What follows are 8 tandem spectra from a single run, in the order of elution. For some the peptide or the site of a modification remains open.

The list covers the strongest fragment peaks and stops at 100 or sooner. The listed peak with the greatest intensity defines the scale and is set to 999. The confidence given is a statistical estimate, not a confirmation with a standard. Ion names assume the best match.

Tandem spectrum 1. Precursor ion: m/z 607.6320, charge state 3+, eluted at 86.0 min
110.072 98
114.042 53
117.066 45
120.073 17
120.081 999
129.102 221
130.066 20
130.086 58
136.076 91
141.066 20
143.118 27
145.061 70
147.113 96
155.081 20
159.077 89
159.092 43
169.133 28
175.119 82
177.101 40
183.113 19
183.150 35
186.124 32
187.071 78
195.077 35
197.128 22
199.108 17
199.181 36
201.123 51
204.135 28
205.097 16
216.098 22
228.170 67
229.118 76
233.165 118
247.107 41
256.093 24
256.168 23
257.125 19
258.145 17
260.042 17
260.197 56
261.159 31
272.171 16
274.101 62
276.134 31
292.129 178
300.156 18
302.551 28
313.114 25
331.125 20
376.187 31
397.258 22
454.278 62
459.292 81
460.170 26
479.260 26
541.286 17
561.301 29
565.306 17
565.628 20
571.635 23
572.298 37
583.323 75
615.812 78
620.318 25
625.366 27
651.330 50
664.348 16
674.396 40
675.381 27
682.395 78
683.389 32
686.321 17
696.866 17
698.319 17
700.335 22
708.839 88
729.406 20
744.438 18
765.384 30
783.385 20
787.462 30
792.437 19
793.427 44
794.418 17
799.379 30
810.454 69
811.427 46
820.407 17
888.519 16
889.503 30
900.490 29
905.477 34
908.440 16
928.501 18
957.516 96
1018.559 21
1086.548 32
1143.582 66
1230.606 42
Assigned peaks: nothing assigned
Ranking: unknown

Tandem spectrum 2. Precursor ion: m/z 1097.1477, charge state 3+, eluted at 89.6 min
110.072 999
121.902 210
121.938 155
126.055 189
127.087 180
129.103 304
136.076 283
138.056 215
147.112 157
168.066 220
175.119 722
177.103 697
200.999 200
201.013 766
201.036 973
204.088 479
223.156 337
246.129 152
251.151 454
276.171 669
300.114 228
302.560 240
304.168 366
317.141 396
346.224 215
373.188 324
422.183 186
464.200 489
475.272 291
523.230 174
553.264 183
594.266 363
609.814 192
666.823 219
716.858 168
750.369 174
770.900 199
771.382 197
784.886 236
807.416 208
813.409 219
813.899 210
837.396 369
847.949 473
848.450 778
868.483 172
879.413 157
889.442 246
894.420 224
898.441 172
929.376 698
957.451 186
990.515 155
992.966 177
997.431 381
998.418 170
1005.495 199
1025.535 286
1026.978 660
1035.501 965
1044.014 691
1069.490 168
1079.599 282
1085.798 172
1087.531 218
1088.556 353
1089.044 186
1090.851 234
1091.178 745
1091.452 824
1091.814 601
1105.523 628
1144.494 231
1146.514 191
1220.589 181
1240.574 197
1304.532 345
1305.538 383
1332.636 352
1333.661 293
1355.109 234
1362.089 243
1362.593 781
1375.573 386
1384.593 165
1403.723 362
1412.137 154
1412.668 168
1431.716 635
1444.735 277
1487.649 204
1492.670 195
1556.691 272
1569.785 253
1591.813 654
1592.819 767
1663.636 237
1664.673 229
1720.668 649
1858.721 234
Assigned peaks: y1 +R 175.119, y3 +SC(cam) 422.183, y4 +T 523.230, y5 +A 594.266, y7 +GV 750.369, y8 +S 837.396, y9 +C(cam) 997.431, y10 +F 1144.494, y11 +C(cam) 1304.532, y12 +A 1375.573, y14 +C(cam)Q 1663.636, y15 +G 1720.668, y16(2+) +H 929.376, b2 +C(cam)R 317.141, b8 889.442, b10 +TD 1105.523, b10(2+) 553.264, b11(2+) +I 609.814, b12 +N 1332.636, b12(2+) 666.823, b13 +V 1431.716, b14(2+) +H 784.886, b15(2+) +G 813.409, b17(2+) +C(cam)Q 957.451, b18(2+) +A 992.966, b20(2+) +C(cam)F 1146.514, b2-NH3 300.114, a13 1403.723, immonium H 110.072, y11 isotope 1305.538
Ranking:
#1 C(cam)RPGTFGLTDINVHGC(cam)QAC(cam)FC(cam)SGVATSC(cam)R isolated at M+1 (prob. 99%)
Modified residues: carbamidomethylation on C1, carbamidomethylation on C16, carbamidomethylation on C19, carbamidomethylation on C21 and carbamidomethylation on C28 | Chemical formula: C133H210N44O44S5 | Theoretical neutral mass: 3287.4151 Da | Taxon: Tenebrio molitor | Order not fixed by the main ion series: C1-R2, P3-L8, T9-D10, C16-Q17, G23-V24, S27-C28

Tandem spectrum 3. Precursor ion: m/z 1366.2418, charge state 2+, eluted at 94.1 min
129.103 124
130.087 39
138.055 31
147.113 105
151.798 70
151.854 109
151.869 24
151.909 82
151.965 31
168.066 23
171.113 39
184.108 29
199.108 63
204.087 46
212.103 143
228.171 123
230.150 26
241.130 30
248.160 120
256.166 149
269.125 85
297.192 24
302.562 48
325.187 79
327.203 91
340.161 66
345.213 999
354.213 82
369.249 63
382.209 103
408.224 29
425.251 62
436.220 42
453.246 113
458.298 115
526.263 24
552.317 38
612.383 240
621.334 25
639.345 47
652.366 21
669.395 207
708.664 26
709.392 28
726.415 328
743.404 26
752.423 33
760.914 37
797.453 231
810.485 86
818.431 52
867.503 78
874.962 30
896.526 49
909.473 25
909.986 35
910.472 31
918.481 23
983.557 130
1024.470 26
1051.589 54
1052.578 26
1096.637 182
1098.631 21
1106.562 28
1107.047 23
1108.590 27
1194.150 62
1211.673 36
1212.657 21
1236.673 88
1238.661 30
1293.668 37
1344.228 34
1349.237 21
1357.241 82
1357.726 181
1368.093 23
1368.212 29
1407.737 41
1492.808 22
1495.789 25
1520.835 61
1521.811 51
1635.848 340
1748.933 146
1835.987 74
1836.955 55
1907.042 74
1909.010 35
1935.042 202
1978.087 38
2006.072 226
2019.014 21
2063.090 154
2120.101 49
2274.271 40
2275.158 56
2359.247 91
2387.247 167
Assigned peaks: y1 +K 147.113, y2 +T 248.160, y3 +P 345.213, y4 +I 458.298, y6 +PN 669.395, y7 +G 726.415, y8 +A 797.453, y9 +V 896.526, y10 +S 983.557, y11 +I 1096.637, y12 +D 1211.673, y22 2120.101, y25(2+) +ISR 1238.661, b2 +(cam)-VV 256.166, b3 +I 369.249, b5 +SR 612.383, b7 +PT 810.485, b8 +G 867.503, b10 +PS 1051.589, b12 +GQ 1236.673, b14 +GN 1407.737, b15 +L 1520.835, b15(2+) 760.914, b16 +D 1635.848, b16(2+) 818.431, b17 +I 1748.933, b17(2+) 874.962, b18(2+) +S 918.481, b19 +V 1935.042, b20 +A 2006.072, b21 +G 2063.090, b24 +PNI 2387.247, b24(2+) 1194.150, y1-NH3 130.087, y2-H2O 230.150, y3-H2O 327.203, y6-NH3 652.366, y7-NH3 709.392, b18-H2O(2+) 909.473, a1 129.103, a2 228.171, a19 1907.042, parent-H2O(2+) 1357.241, parent-NH3(2+) 1357.726, int VA 171.113, int PN-CO 184.108, int PT 199.108, int PN 212.103, int GPN 269.125, int PNI 325.187, int AGPN 340.161, int GPNI 382.209
Ranking:
#1 (cam)-VVISRPTGPSGQGNLDISVAGPNIPTK (prob. 45%)

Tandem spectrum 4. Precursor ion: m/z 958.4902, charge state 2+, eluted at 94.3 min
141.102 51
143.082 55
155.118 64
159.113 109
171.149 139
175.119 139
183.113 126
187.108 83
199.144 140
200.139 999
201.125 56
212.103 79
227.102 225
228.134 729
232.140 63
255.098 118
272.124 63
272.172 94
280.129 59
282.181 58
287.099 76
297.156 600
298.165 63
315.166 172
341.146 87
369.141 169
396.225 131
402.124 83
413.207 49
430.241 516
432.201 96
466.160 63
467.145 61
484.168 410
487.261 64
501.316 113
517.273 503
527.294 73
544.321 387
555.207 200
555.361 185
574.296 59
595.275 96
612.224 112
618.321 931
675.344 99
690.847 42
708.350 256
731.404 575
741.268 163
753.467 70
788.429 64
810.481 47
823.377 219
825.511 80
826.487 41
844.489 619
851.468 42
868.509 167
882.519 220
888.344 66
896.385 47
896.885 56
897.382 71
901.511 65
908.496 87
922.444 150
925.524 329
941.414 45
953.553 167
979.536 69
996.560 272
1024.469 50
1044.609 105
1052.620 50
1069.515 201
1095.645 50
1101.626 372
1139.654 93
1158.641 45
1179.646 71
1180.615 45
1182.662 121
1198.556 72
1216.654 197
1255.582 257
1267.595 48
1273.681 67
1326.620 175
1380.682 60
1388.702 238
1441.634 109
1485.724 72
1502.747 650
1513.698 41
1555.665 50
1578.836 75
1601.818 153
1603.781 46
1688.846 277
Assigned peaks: y1 +R 175.119, y2 +G 232.140, y4 +PT 430.241, y5 +S 517.273, y6 +T 618.321, y7 +I 731.404, y8 +L 844.489, y10 +SI 1044.609, y11 +G 1101.626, y12 +D 1216.654, y13 +D(cam) 1388.702, y14 +N 1502.747, y15 +V 1601.818, y16 +S 1688.846, b2 +NI 228.134, b3 +S 315.166, y14-NH3 1485.724, b3-H2O 297.156, b4-H2O 396.225, a2 200.139, int SV-CO 159.113, int IS-H2O 183.113, int SV 187.108, int IS 201.125, int ND(cam) 287.099, int ND(cam)D 402.124
Ranking:
#1 NISVND(cam)DGSILITSPTGR (prob. 65%)
#2 NISVNDD(cam)GSILITSPTGR (prob. 10%)
Localization is not certain.

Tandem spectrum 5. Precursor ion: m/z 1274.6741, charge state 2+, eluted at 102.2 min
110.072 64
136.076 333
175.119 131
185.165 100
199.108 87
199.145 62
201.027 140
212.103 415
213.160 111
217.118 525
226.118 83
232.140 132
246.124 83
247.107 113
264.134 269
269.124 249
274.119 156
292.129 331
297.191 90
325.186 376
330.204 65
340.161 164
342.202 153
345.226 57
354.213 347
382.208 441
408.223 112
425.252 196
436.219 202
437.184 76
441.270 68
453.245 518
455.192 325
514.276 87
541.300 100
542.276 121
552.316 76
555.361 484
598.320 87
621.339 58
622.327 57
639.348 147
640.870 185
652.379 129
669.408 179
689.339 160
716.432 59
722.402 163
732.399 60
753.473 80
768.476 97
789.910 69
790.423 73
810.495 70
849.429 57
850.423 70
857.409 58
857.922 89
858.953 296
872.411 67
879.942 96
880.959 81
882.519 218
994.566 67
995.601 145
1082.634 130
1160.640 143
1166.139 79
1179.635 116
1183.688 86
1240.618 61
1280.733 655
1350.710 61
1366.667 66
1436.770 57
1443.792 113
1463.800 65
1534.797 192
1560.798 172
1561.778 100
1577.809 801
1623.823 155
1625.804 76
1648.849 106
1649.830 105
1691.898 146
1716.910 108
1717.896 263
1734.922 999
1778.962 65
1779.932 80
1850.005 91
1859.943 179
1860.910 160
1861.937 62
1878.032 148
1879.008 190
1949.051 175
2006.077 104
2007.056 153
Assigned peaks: y12 1436.770, y15 +NTQ 1779.932, b2 +IV 213.160, b3 +E 342.202, b4 +V 441.270, b16(2+) 880.959, y14-NH3 1648.849, a2 185.165, immonium H 110.072
Ranking:
#1 IVEVLNTNTQNLANHVQE(cam)IVDK (prob. 15%)
#2 IVEVLNTNTQNLANH(cam)VQEIVDK (prob. 10%)
#3 IVEVLNTNTQNLANHVQEIVD(cam)K (prob. 10%)
Localization is not certain.

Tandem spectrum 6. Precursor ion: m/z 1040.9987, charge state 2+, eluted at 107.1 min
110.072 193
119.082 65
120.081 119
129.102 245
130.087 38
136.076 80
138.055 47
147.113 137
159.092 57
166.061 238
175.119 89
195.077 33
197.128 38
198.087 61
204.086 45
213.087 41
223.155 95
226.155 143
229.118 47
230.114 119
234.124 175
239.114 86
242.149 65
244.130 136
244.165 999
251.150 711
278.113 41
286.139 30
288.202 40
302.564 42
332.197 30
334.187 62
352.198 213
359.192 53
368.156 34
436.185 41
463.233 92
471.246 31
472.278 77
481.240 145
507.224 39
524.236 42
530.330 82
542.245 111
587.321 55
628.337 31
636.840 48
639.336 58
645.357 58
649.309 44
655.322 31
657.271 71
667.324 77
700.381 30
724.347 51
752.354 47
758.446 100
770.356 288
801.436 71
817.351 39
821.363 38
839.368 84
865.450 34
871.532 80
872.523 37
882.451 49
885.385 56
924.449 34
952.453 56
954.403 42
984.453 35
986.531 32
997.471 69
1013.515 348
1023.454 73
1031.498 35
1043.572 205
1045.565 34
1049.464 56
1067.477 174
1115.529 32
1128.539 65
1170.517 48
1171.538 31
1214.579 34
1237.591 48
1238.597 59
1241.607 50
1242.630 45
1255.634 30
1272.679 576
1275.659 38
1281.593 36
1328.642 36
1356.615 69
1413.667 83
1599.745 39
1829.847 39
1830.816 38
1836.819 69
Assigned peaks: y1 +K 147.113, y2 +P 244.165, y3 +D 359.192, y4 +I 472.278, y6 +LD 700.381, y7 +T 801.436, y9 +PD 1013.515, y10 +D 1128.539, y13 +GDI 1413.667, y14 +W 1599.745, y16 +TE 1829.847, b2 +IH 251.150, b3 +T 352.198, b4 +E 481.240, b5 +W 667.324, b6 +G 724.347, b7 +D 839.368, b8 +I 952.453, b9 +D 1067.477, b16 1836.819, y1-H2O 129.102, y1-NH3 130.087, y2-H2O 226.155, b3-H2O 334.187, b4-H2O 463.233, b5-H2O 649.309, b7-H2O 821.363, b9-H2O 1049.464, a2 223.155, parent-H2O(2+) 1031.498, int DP 213.087, int DI 229.118, int HT 239.114, int GDI 286.139, int HTE 368.156, int PDTLD 542.245, immonium H 110.072, immonium W 159.092
Ranking:
#1 IHTEWGDIDPDTLDIDPK isolated at M+1 (prob. 99%)
Modified residues: none | Chemical formula: C92H138N22O33 | Theoretical neutral mass: 2078.9797 Da | Taxon: Tenebrio molitor | Order not fixed by the main ion series: I1-H2, P10-D11, L13-D14

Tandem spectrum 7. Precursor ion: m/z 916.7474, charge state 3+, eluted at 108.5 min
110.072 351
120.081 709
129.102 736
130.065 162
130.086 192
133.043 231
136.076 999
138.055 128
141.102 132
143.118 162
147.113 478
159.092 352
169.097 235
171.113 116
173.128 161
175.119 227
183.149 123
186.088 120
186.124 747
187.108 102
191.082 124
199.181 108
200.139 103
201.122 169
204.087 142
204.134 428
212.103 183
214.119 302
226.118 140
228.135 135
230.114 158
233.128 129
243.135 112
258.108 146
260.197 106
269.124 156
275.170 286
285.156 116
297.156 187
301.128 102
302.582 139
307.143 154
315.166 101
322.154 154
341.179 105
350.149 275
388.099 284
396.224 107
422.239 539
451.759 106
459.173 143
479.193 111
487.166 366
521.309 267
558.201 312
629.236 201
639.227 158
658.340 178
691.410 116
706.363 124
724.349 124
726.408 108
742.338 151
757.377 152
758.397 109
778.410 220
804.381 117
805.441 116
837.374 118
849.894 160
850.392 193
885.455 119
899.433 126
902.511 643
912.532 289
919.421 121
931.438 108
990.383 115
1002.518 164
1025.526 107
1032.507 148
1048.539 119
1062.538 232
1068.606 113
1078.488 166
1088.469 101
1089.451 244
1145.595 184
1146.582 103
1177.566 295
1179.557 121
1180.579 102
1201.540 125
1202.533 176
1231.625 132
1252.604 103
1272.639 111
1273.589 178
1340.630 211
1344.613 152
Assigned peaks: y1 +K 147.113, y2 +G 204.134, y3 +A 275.170, y4 +F 422.239, y5 +V 521.309, y7 +GL 691.410, y9 +PN 902.511, y9(2+) 451.759, y10 +C(cam) 1062.538, y11 +D 1177.566, y12 +Y 1340.630, b2 +YW 350.149, b3 +E 479.193, b4 +C(cam) 639.227, y1-H2O 129.102, y1-NH3 130.086, y2-H2O 186.124, y2-NH3 187.108, a2 322.154, int PNG 269.124, int NGL 285.156, immonium F 120.081, immonium C(cam) 133.043, immonium Y 136.076, immonium W 159.092
Ranking:
#1 YWEC(cam)VNGQQELYDC(cam)PNGLVFAGK isolated at M+1 (prob. 95%)
Modified residues: carbamidomethylation on C4 and carbamidomethylation on C14 | Chemical formula: C122H175N31O38S2 | Theoretical neutral mass: 2746.2156 Da | Taxon: Tenebrio molitor | Order not fixed by the main ion series: Y1-W2, V5-L11, P15-N16, G17-L18

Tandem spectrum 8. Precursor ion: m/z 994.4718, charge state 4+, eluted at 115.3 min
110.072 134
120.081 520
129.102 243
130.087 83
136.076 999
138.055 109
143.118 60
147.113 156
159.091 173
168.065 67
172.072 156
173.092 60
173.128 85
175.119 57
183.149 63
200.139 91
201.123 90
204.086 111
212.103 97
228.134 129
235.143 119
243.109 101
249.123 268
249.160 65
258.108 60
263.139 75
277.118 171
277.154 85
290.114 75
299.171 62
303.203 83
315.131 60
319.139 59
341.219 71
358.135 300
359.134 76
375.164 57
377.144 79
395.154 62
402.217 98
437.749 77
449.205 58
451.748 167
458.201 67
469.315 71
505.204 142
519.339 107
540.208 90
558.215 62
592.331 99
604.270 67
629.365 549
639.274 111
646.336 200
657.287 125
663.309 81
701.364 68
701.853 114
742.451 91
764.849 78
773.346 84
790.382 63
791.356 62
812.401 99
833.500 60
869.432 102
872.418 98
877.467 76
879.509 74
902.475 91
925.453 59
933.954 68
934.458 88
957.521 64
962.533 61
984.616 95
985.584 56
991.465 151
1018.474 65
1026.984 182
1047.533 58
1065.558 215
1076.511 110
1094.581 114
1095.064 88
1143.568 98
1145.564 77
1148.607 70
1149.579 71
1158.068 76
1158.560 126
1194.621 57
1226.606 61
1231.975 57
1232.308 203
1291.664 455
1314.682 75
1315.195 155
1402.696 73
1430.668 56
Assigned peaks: y1 +K 147.113, y3 +GV 303.203, y7 629.365, y8 +L 742.451, y9 +H 879.509, y11 +GE 1065.558, y12 +E 1194.621, y13 +P 1291.664, y13(2+) 646.336, y16(2+) +GFQ 812.401, y17(2+) +N 869.432, y18(2+) +E 933.954, y19(2+) +D 991.465, y20(2+) +A 1026.984, y21(2+) +V 1076.511, y22(2+) +Y 1158.068, b4 395.154, b5 +Y 558.215, b6 +V 657.287, y1-H2O 129.102, y1-NH3 130.087, y14-NH3 1402.696, y14-H2O(2+) 701.364, y14-NH3(2+) 701.853, y18-NH3(2+) 925.453, y20-NH3(2+) 1018.474, b3-H2O 290.114, b4-H2O 377.144, b5-H2O 540.208, b6-H2O 639.274, int NG 172.072, int VT-CO 173.128, int VT 201.123, int AGV 228.134, int YV-CO 235.143, int IY-CO 249.160, int YV 263.139, int IY 277.154, int NGF 319.139, int YVAD 449.205, int PEGEHL 663.309, immonium H 110.072, immonium F 120.081, immonium Y 136.076, y18(2+) isotope 934.458
Ranking:
#1 GSYSYVGPDGVTYTVIYVADENGFQPEGEHLPASAGVK isolated at M+1 (prob. 90%)
Modified residues: none | Chemical formula: C179H261N43O60 | Theoretical neutral mass: 3972.8694 Da | Taxon: Tenebrio molitor | Order not fixed by the main ion series: G1-S4, G7-I16, G23-Q25, G28-E29, P32-A35, G36-V37

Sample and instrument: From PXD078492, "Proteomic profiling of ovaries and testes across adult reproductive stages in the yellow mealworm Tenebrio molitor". The sample analysed here came from Tenebrio molitor. Conditions of this sample: material: ovary; time: 1 days post-eclosion. The protease here was trypsin. Fragmentation: HCD; instrument: Q Exactive HF.